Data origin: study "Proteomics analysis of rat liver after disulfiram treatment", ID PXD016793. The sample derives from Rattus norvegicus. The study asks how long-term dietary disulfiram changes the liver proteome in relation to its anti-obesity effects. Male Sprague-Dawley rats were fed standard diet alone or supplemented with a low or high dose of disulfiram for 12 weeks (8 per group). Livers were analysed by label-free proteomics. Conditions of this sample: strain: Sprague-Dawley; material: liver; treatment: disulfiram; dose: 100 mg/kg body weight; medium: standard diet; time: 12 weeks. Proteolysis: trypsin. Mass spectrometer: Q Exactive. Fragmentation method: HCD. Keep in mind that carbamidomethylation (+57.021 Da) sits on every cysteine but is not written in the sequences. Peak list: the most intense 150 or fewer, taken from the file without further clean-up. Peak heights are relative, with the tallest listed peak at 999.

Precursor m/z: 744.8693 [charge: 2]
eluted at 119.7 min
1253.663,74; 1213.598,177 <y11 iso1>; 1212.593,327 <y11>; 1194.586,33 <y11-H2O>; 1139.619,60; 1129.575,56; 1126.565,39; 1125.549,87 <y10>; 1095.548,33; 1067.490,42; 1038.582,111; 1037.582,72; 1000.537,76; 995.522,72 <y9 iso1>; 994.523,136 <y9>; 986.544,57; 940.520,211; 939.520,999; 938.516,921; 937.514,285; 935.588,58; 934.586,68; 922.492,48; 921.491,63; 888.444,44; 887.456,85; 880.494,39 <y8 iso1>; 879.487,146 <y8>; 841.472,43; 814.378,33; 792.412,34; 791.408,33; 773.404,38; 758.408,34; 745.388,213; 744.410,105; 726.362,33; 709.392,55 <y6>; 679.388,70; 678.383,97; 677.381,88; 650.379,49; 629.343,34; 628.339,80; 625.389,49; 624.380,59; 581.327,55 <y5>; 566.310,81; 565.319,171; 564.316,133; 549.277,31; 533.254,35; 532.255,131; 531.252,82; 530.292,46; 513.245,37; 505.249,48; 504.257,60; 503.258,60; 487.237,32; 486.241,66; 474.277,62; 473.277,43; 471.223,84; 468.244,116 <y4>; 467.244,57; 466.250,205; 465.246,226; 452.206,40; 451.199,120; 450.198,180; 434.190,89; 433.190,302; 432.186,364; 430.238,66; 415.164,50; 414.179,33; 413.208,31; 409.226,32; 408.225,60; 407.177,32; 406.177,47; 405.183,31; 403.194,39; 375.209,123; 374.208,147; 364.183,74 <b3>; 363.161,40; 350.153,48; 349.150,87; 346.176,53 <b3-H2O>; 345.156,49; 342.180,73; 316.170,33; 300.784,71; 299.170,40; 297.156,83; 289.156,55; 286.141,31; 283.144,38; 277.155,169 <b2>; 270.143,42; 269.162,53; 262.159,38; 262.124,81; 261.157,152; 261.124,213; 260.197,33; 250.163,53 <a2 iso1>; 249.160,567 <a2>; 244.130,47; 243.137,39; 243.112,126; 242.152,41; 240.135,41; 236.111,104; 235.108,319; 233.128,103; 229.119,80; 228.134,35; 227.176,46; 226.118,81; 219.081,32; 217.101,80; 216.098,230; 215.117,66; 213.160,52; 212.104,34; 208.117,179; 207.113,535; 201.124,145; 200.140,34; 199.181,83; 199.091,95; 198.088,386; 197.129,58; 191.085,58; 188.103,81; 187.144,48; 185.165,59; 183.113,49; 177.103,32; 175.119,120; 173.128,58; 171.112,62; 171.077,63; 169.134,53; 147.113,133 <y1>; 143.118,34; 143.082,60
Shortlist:
- YLSMDGLQISSFK (confidence 0.90)
Theoretical neutral mass: 1487.7330 Da
Precursor error: -6.0 ppm
Bonds covered: 8 of 12
Protein's organism: Rattus norvegicus
Looks chimeric with: SFNTVPYIVGFNK (2+, m/z 743.39): 235.108: b2 | 261.157: y2 | 349.150: b3 | 408.225: y3 | 450.198: b4 | 465.246: y4 | 564.316: y5 | 937.514: y8